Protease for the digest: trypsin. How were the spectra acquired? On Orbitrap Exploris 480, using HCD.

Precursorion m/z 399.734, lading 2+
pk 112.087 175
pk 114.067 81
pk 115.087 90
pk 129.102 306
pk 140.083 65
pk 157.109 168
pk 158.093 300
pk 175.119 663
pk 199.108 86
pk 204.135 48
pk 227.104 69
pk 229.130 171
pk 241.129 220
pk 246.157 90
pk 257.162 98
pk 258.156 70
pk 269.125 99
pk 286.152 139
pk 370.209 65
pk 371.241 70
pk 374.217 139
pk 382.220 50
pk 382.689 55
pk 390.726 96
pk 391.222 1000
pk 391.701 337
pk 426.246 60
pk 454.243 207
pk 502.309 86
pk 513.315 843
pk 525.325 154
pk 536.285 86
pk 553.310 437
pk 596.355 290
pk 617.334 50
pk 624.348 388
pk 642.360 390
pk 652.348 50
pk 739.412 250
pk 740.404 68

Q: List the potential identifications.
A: REPAVAR
Confidence in the match: 0.98

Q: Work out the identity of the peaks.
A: 175.119 = y1 +R; 246.157 = y2 +A; 513.315 = y5 +PAV; 257.162 = y5++; 642.360 = y6 +E; 286.152 = b2 +RE; 454.243 = b4 +PA; 553.310 = b5 +V; 624.348 = b6 +A; 157.109 = y1-H2O; 158.093 = y1-NH3; 229.130 = y2-NH3; 269.125 = b2-NH3; 536.285 = b5-NH3; 258.156 = a2; 426.246 = a4; 596.355 = a6; 390.726 = precursor-H2O++; 391.222 = precursor-NH3++; 199.108 = int(EP-CO); 227.104 = int(EP); 112.087 = Imm-R-NH3

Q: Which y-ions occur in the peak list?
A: y1, y2, y5 and y6.